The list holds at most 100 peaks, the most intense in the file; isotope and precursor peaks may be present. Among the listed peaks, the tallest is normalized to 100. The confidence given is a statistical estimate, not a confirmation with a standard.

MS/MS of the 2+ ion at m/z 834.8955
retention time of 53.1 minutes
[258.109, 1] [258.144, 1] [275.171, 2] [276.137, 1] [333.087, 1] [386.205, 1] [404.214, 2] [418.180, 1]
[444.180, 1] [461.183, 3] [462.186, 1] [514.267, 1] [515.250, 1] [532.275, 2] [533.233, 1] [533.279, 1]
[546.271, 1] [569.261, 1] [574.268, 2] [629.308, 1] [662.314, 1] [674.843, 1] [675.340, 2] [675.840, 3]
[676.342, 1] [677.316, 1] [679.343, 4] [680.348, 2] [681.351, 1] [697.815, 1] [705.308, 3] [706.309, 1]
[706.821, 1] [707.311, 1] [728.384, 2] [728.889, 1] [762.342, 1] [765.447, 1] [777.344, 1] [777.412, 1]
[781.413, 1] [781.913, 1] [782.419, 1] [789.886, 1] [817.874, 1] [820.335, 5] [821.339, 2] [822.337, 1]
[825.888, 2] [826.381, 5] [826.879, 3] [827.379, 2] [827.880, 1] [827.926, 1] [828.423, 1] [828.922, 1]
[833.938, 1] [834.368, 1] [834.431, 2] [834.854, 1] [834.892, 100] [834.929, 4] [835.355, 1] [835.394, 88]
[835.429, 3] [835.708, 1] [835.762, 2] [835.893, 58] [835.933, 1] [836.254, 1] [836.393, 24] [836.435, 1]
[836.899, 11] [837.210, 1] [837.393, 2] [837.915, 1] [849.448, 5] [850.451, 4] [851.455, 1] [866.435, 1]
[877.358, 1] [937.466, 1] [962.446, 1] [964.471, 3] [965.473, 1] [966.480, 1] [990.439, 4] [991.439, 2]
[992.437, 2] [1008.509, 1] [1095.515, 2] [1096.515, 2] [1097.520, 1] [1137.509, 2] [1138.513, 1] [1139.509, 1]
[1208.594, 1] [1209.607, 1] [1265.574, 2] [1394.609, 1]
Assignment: KGC[Carbamidomethyl]DLMDGIFQEQK
Confidence: almost certain, 99%
Mods: carbamidomethylation on C3; Molecular formula: C70H113N19O24S2; Error: +7.0 ppm; Matched intensity: 67%; Bonds covered: 10 of 13; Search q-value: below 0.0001
Labelled peaks: int(QE) (258.109), y2-NH3 (258.144), y2 (275.171), int(FQ) (276.137), int(GC[Carbamidomethyl]D) (333.087), y3-H2O (386.205), y3 (404.214), b4 (461.183), b4 isotope (462.186), y4-H2O (514.267), y4-NH3 (515.250), y4 (532.275), int(FQEQ) (533.233), y4 isotope (533.279), a5 (546.271), b10^2+ (569.261), b5 (574.268), y11^2+ (662.314), a6 (677.316), y5 (679.343), y5 isotope (680.348), y5 2nd isotope (681.351), b12^2+ (697.815), b6 (705.308), b6 isotope (706.309), b6 2nd isotope (707.311), b7 (820.335), b7 isotope (821.339), b7 2nd isotope (822.337), precursor-H2O^2+ (825.888), precursor-NH3^2+ (826.381), precursor-NH3^2+ isotope (826.879), precursor-NH3^2+ 2nd isotope (827.379), precursor-NH3^2+ 3rd isotope (827.880), precursor^2+ (834.892), precursor^2+ isotope (835.394), y7 (849.448), y7 isotope (850.451), y7 2nd isotope (851.455), b8 (877.358), a9 (962.446), y8 (964.471), y8 isotope (965.473), y8 2nd isotope (966.480), b9 (990.439), b9 isotope (991.439), b9 2nd isotope (992.437), y9 (1095.515), y9 isotope (1096.515), y9 2nd isotope (1097.520), b10 (1137.509), b10 isotope (1138.513), b10 2nd isotope (1139.509), y10 (1208.594), y10 isotope (1209.607), b11 (1265.574), b12 (1394.609)

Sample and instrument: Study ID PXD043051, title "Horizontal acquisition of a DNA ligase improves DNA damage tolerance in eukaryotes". This one is from Adineta vaga. Recorded for this sample: material: whole animal soluble protein extract. Cleaved with trypsin. Tandem mass spectra were obtained on timsTOF Pro.